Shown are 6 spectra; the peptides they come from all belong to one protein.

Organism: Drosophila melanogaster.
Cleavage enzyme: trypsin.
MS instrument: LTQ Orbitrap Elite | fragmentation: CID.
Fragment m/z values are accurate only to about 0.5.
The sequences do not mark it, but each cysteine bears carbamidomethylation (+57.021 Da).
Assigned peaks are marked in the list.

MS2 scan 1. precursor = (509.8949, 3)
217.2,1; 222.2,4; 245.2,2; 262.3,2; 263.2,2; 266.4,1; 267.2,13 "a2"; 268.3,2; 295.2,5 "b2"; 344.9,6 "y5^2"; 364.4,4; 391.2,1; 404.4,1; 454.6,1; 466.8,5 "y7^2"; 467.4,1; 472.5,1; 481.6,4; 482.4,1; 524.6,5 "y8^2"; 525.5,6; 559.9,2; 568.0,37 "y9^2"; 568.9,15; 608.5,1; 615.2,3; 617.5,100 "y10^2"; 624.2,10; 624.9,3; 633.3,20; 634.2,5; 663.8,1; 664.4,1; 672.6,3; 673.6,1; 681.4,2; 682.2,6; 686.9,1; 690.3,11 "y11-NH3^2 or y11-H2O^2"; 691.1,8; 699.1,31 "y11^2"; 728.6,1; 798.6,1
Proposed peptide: MYVSDEDDRLER
Estimated probability: 99%

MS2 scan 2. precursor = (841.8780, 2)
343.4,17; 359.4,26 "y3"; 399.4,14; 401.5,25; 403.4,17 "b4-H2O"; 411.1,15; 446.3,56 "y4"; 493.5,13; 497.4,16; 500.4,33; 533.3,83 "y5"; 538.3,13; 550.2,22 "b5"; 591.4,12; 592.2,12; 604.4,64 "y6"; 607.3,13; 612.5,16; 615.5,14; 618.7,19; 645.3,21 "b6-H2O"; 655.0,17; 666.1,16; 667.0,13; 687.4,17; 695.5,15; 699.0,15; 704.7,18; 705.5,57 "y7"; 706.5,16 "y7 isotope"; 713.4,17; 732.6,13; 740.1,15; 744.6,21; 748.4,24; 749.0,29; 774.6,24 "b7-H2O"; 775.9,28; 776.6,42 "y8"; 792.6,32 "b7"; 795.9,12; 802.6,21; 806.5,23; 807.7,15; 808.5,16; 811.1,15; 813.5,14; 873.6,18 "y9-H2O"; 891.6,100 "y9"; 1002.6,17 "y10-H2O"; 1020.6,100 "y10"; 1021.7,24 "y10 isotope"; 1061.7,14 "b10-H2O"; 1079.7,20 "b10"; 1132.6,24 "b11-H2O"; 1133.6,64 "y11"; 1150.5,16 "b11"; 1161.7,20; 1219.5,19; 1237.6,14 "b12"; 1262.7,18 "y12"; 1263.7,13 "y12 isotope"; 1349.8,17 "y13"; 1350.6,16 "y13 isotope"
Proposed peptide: FDASELEDATASSPSR
Estimated probability: 99%

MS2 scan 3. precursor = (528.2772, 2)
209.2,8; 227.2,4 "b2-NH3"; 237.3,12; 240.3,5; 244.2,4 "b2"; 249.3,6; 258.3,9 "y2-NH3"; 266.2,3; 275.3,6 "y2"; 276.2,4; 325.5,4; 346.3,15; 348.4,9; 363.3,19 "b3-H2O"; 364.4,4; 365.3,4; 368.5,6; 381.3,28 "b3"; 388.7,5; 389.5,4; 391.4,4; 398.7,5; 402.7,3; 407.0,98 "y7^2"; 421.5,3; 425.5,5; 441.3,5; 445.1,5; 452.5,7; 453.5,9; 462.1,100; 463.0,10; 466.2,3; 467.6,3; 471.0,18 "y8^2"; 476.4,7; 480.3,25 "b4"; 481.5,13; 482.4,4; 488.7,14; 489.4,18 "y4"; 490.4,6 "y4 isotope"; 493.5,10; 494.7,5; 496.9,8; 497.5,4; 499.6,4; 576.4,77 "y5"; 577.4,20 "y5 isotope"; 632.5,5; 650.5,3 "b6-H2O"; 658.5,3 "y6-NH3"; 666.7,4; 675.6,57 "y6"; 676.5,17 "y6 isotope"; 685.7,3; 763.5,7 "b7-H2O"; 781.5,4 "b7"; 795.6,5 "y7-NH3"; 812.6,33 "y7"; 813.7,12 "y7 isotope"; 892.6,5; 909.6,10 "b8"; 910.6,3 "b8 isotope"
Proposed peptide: DQHVSTLQK
Estimated probability: 99%

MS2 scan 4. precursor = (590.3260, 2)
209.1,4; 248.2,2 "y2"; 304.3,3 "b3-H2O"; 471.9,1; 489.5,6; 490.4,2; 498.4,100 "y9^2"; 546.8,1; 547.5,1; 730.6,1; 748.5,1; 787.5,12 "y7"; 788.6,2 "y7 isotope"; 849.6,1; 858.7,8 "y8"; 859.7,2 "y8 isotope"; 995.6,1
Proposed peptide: SPHAGQLQLTK
Estimated probability: 99%

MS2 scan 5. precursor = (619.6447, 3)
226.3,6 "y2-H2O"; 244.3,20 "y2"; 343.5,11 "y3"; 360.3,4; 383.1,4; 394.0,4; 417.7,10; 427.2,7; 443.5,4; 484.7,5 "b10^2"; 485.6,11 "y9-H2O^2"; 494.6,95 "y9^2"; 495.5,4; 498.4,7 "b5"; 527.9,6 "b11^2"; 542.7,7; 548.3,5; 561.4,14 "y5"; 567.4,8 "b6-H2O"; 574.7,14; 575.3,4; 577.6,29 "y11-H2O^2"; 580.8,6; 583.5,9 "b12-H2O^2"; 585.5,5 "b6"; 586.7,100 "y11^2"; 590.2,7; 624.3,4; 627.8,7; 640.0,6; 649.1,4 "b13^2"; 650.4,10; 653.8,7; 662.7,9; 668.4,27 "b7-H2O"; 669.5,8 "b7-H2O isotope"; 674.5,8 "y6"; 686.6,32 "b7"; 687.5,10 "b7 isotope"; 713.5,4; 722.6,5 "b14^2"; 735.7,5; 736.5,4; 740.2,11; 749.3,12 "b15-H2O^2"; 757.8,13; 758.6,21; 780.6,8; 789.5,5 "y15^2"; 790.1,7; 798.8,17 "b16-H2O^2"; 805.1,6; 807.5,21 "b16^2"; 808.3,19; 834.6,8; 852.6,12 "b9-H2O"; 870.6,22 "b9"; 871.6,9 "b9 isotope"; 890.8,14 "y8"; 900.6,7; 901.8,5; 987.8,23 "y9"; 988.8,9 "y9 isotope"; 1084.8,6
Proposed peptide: AHAM(ox)ASTPSPSEIFAVPK
Estimated probability: 99%

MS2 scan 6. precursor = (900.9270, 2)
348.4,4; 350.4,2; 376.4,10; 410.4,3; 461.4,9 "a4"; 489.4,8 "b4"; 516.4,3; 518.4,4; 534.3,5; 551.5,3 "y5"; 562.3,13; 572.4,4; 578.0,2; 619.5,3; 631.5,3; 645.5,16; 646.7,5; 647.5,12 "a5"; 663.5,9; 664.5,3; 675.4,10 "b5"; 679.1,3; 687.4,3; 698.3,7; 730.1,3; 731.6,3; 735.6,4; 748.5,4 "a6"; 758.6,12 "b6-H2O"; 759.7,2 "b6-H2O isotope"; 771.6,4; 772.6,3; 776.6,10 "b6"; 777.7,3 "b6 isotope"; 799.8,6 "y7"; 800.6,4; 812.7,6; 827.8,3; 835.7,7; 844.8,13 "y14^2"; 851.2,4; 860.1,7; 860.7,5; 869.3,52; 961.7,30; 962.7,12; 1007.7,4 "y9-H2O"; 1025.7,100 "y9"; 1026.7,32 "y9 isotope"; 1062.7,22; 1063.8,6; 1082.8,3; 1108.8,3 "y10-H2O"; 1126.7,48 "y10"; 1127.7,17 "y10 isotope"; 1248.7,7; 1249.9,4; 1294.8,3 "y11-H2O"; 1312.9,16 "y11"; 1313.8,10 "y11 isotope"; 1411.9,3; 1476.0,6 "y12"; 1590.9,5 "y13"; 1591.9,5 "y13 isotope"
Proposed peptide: IPDYWTPETM(ox)YGLAK
Estimated probability: 99%

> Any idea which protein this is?
Protein timeless (tim, P49021).

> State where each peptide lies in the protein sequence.
DQHVSTLQK (234-242), SPHAGQLQLTK (469-479), IPDYWTPETMYGLAK (1092-1106), FDASELEDATASSPSR (1118-1133), AHAMASTPSPSEIFAVPK (1172-1189), MYVSDEDDRLER (1378-1389).

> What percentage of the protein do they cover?
The sequence coverage is 81 of 1398 residues, equal to 6%.